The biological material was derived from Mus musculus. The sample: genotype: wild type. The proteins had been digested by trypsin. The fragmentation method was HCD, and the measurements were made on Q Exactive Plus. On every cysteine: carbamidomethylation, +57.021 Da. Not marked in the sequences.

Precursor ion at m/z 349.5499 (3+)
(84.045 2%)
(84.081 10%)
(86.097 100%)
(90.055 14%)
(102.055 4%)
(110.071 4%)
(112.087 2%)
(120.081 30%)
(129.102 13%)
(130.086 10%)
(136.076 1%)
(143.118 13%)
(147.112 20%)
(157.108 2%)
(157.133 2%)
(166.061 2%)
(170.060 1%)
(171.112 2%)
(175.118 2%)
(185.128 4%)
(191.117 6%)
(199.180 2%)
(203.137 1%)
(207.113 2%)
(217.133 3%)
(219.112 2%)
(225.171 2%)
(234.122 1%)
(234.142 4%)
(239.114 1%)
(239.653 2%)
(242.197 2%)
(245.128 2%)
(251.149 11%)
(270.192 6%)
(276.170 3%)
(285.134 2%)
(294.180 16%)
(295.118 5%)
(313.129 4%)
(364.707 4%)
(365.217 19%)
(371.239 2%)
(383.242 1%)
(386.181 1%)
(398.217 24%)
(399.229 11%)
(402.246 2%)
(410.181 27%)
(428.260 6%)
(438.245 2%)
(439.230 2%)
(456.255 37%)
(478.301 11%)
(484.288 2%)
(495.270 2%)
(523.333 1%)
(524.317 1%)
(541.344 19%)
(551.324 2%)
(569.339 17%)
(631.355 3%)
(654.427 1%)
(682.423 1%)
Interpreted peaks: 84.045 is immonium E-H2O | 84.081 is immonium K-NH3 | 86.097 is immonium L/I | 102.055 is immonium E | 112.087 is immonium R-NH3 | 120.081 is immonium F | 129.102 is y1-H2O | 130.086 is y1-NH3 | 143.118 is internal GL-CO | 147.112 is y1 | 157.133 is internal LA-CO | 171.112 is internal GL | 185.128 is internal LA | 191.117 is b3-H2O^2+ | 219.112 is internal AF | 239.653 is y4^2+ | 242.197 is a2 | 270.192 is b2 | 276.170 is b5-H2O^2+ | 294.180 is y2 | 365.217 is y3 | 371.239 is a3 | 399.229 is b3 | 428.260 is a4 | 438.245 is b4-H2O | 439.230 is b4-NH3 | 456.255 is b4 | 478.301 is y4 | 541.344 is a5 | 551.324 is b5-H2O | 569.339 is b5 | 654.427 is a6 | 682.423 is b6
Peptide call: RLEGLLAFK
Conf.: 99%
Modifications: none
Formula: C49H83N13O12
Monoisotopic mass: 1045.6284 Da
Mass error: -0.5 ppm
Share of listed intensity explained: 74%
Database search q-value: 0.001
Species: Mus musculus
Observed mass: 1045.628 Da
Specificity: one end was not made by the enzyme